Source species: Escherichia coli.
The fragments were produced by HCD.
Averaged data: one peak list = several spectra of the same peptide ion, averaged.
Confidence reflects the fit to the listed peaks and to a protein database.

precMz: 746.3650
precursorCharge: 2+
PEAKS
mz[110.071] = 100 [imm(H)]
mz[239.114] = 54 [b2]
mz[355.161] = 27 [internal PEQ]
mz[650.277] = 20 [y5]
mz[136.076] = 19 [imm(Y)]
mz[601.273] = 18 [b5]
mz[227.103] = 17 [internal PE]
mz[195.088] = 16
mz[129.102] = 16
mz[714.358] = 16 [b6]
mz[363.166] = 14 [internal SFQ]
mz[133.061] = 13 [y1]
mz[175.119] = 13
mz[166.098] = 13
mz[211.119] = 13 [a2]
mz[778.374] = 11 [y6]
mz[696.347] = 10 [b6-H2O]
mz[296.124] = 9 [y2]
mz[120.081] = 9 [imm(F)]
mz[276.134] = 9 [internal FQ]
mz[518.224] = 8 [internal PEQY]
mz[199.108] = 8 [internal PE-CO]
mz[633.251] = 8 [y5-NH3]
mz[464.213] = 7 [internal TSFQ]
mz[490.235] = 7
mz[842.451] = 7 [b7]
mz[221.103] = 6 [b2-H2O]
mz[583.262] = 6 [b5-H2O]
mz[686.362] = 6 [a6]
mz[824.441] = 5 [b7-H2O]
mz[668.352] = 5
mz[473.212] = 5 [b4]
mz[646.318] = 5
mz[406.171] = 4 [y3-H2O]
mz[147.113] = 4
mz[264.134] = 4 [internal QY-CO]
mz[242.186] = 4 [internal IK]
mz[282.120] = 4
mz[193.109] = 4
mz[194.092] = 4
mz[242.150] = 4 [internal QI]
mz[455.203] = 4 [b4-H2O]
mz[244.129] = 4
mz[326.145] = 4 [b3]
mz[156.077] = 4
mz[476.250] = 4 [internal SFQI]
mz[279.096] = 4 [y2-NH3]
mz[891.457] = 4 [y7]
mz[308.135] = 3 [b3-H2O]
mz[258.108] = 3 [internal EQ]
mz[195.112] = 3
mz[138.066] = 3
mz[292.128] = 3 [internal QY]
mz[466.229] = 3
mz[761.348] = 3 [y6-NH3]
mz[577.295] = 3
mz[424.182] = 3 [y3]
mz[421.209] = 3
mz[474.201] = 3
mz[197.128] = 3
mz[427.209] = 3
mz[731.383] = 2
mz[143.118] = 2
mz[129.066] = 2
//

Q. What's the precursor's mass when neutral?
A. Applying (m/z − 1.00728) × 2 yields 1490.715 Da.

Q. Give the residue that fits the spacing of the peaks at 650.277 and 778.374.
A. The step is 128.097; lysine (K) has residue mass 128.095 and matches it.

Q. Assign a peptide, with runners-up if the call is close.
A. HTSFQIKPEQYN (confident, 99%)